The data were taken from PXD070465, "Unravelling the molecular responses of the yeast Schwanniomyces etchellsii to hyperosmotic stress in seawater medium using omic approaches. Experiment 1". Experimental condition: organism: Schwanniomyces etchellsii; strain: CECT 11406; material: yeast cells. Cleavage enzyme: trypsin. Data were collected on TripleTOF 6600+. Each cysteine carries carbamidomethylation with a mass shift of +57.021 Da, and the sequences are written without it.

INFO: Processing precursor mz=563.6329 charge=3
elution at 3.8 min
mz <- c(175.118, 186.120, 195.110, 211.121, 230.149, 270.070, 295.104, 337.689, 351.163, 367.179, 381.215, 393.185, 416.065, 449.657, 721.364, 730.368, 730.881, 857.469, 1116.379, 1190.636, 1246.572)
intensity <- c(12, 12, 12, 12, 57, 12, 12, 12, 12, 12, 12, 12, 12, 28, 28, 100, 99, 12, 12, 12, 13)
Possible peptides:
  TKPATTDAAASSGSPAKK: toss-up, 60%
Neutral mass: 1687.877 Da
Labelled peaks: b2 = 230.149, y7²⁺ = 337.689, y8²⁺ = 381.215, y16-H2O²⁺ = 721.364, y16²⁺ = 730.368, b14 = 1246.572